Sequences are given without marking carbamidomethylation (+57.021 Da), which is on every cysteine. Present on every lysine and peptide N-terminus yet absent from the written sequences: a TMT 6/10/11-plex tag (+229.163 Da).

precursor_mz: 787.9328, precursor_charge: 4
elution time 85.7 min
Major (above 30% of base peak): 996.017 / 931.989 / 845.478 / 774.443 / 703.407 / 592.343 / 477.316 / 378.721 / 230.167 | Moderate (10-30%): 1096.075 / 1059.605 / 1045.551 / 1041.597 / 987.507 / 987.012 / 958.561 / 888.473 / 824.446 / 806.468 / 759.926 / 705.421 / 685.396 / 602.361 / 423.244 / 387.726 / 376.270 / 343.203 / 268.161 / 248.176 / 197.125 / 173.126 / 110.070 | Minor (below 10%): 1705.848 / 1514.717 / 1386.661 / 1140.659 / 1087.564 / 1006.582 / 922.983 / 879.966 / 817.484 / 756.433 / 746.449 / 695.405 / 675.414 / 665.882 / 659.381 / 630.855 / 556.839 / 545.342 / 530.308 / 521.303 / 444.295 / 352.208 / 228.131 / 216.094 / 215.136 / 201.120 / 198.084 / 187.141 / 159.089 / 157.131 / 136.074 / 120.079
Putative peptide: TLTGTAALTVQSQEENLRSLTLDTK
Conf.: confident, 99%
Chemical formula: C129[13C]8H236N34[15N]2O47 | Share of listed intensity explained: 79% | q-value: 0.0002 | Protein: Leukotriene A-4 hydrolase (Lta4h, P24527) | Location: 34-58 | Neutral mass: 3147.702 Da | Residues whose order the peaks leave open: T1-L2, N16-R18, S19-L20
Peaks accounted for: b7 = 845.48 | b6 = 774.44 | y2 = 477.32 | y14++ = 931.99 | b5 = 703.41 | tag ion = 230.17 | y3 = 592.34 | y15++ = 996.02 | y15-NH3++ = 987.51 | b9-H2O = 1041.60 | b5-H2O = 685.40 | b8 = 958.56 | y1 = 376.27 | y5 = 806.47 | y17++ = 1096.08 | y13++ = 888.47 | y16++ = 1045.55 | b4 = 602.36 | y4 = 705.42 | y12++ = 824.45 | internal-TV-CO = 173.13 | b9 = 1059.61 | y11++ = 759.93 | internal-LT-H2O = 197.13 | y15-H2O++ = 987.01 | y7 = 1006.58 | b2 = 444.30 | b6-H2O = 756.43 | y10++ = 695.41 | b3 = 545.34 | y14-H2O++ = 922.98 | y17-NH3++ = 1087.56 | a7 = 817.48 | y13-NH3++ = 879.97 | internal-LT = 215.14 | internal-TV = 201.12 | a5 = 675.41 | internal-VQ = 228.13 | internal-LT-CO = 187.14 | internal-QS = 216.09 | internal-QS-H2O = 198.08 | a6 = 746.45 | b10-H2O = 1140.66

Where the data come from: Biological source: Mus musculus. Sample details: run type: fraction series; material: striatum; mixed conditions: vehicle + L-dopa and sitagliptin + L-dopa; fraction: fraction 07. Proteins were subjected to digestion with trypsin. How were the spectra acquired? On Orbitrap Exploris 240, using HCD.